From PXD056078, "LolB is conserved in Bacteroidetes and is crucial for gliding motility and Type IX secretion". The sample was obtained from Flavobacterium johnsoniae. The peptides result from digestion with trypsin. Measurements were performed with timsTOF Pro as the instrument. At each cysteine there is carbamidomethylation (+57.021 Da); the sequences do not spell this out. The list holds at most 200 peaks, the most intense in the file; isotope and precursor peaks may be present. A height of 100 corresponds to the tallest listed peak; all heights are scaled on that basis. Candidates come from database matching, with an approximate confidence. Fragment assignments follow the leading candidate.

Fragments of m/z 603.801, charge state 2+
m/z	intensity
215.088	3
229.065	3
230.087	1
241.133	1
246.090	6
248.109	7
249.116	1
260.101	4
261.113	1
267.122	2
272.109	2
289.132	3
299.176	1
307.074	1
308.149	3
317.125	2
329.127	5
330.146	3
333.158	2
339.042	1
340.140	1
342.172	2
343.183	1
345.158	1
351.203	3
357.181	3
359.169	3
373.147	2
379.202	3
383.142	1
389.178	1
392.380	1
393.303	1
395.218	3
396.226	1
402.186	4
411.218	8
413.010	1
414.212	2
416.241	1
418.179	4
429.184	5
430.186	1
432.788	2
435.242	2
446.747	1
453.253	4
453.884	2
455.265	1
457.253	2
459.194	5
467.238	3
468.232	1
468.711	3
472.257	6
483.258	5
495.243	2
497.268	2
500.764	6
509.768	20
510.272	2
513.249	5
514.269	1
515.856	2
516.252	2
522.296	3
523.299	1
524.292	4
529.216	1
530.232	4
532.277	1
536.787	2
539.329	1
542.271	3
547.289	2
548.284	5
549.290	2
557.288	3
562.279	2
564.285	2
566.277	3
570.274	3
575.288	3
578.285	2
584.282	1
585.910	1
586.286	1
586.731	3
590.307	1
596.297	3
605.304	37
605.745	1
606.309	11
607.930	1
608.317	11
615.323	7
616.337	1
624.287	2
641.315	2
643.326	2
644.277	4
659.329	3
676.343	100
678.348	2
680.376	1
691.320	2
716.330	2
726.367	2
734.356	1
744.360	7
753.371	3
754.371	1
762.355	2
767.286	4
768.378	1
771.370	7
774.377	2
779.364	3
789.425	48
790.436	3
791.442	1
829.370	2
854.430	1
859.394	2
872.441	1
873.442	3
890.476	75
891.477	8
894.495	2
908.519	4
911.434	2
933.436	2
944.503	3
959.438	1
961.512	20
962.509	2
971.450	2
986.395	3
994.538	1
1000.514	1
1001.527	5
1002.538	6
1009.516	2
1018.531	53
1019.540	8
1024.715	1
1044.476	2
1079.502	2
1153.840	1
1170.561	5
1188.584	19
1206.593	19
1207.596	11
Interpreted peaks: y6 (676.343) | y8 (890.476) | y10 (1018.531) | y7 (789.425) | y9 (961.512) | y10^2+ (509.768) | prec (1206.593) | prec M+1 (1207.596) | y10 M+1 (1019.540) | y8 M+1 (891.477) | y3 (411.218) | y10-18^2+ (500.764) | b3 (246.090) | y9-18^2+ (472.257) | b6-18 (513.249) | y4 (548.284) | b5 (418.179) | y9-17 (944.503) | a4 (289.132) | y11^2+ (575.288) | y11-18^2+ (566.277) | b8 (659.329) | y8-17 (873.442) | y7^2+ (395.218) | y9 M+1 (962.509) | y4 M+1 (549.290) | b8-18 (641.315) | y10^2+ M+1 (510.272) | b4 (317.125) | b7-18 (584.282) | b10 (959.438) | y10-18 (1000.514)
What it could be:
  GMGATIAGHYTK | 0.99
Mods: none
Explained intensity: 56%
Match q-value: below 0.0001
Observed mass: 1205.587 Da